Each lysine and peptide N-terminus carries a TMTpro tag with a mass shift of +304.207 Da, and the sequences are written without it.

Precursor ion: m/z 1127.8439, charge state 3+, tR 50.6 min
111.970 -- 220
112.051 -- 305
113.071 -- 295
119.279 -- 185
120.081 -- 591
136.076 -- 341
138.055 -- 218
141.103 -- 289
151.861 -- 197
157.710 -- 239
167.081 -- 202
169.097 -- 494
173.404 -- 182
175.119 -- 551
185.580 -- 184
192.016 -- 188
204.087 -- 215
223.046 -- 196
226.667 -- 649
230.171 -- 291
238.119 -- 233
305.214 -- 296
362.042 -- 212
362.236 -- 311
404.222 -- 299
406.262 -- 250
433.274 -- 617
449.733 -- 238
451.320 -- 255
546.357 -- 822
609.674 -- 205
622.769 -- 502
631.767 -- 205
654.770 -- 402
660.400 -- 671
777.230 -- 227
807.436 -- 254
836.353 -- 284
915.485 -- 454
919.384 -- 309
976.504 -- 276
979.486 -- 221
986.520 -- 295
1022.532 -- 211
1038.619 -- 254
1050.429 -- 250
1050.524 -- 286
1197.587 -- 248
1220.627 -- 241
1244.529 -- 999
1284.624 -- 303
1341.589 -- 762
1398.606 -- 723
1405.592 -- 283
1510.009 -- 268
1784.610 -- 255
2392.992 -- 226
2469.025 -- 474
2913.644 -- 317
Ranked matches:
* GAINM[Oxidation]GDAFSPAPAGNQGPPPM[Oxidation]MGMNMNNR	0.45
* GAINM[Oxidation]GDAFSPAPAGNQGPPPMM[Oxidation]GMNMNNR	0.40
* anything else	0.15
Too few site-determining ions to place the modification firmly.
Organism: Homo sapiens
Precursor neutral mass: 3380.510 Da
Annotation (top candidate):
- imm F, 120.081
- y(1), 175.119
- cleaved tag, 305.214
- b(1), 362.236
- b(2), 433.274
- b(3), 546.357
- y(11)-CH4SO²⁺, 622.769
- y(11)²⁺, 654.770
- b(4), 660.400
- b(5), 807.436
- y(7), 836.353
- b(7)-CH4SO, 915.485
- b(7), 979.486
- b(8)-CH4SO, 986.520
- a(8), 1022.532
- y(9)-CH4SO, 1050.429
- b(8), 1050.524
- b(9), 1197.587
- b(10)-CH4SO, 1220.627
- y(11)-CH4SO, 1244.529
- b(10), 1284.624
- y(12)-CH4SO, 1341.589
- y(13)-CH4SO, 1398.606
- y(12), 1405.592

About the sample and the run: The analysed material came from Homo sapiens. Recorded for this sample: strain: LNCaP; material: nuclear lysate. enzyme=trypsin. How were the spectra acquired? On Orbitrap Exploris 480, using HCD.